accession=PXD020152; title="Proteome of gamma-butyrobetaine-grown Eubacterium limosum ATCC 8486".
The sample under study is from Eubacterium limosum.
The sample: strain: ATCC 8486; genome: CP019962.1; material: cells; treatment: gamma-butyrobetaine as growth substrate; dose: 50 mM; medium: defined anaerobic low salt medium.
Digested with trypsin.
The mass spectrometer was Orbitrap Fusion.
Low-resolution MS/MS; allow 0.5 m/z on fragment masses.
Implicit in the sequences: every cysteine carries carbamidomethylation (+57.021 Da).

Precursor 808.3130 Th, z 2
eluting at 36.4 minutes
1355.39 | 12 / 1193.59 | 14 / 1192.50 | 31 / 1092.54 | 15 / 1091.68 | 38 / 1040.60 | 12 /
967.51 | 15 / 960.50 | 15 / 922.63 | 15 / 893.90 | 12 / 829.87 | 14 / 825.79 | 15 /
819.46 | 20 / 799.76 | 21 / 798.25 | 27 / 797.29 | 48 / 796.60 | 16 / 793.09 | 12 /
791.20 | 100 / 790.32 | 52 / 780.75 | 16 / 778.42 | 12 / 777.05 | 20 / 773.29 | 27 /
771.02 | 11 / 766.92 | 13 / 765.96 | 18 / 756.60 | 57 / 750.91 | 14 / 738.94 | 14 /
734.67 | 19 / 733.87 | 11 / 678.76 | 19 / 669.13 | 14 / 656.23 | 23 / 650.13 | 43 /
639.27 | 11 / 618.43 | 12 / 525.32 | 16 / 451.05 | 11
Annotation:
525.32,y4
650.13,b5
656.23,y5
797.29,b6
798.25,b6 iso1
819.46,y6
960.50,b7
1091.68,b8
1092.54,b8 iso1
1192.50,b9
1193.59,b9 iso1
1355.39,b10
Candidate peptides: {"EDM[Oxidation]EEFYMTYEL": 0.99}
Modified residues: oxidation on M3; Calculated monoisotopic mass: 1614.6106 Da; Explained intensity: 34%; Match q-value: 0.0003; Protein: TfoX/Sxy family DNA transformation protein (B2M23_09015, A0A0U3GBA3); Location: 81-92; Protein's organism: Eubacterium limosum